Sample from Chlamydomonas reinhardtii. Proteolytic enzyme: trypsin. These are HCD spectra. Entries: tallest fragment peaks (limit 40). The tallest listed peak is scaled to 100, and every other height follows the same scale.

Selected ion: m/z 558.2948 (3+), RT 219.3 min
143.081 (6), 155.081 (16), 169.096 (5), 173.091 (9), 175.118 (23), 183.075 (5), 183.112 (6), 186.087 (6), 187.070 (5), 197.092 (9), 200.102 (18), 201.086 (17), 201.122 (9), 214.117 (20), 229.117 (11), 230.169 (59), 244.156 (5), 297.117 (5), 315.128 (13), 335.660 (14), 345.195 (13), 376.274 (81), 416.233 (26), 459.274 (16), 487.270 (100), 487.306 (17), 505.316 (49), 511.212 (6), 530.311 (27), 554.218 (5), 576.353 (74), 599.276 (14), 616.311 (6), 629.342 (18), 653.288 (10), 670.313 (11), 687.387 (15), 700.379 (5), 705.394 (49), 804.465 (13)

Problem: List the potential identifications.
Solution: VNAENAAAQVEAEK(tmt) 99%

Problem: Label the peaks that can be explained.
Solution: 376.274 is y1; 505.316 is y2; 576.353 is y3; 705.394 is y4; 804.465 is y5; 214.117 is b2; 599.276 is b6; 670.313 is b7; 487.306 is y2-H2O; 244.156 is y2-H2O 2+; 687.387 is y4-H2O; 197.092 is b2-NH3; 511.212 is b5-NH3; 653.288 is b7-NH3; 143.081 is internal AA; 173.091 is internal AE-CO; 183.075 is internal AE-H2O; 186.087 is internal NA; 200.102 is internal AQ; 201.086 is internal AE; 201.122 is internal VE-CO; 229.117 is internal VE; 297.117 is internal NAE-H2O; 315.128 is internal NAE; 230.169 is whole tag

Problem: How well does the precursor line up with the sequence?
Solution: The deviation from the calculated m/z of 558.2950 is -0.3 ppm.

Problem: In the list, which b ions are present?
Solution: b2, b6 and b7.

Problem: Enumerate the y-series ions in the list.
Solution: y1, y2, y3, y4 and y5.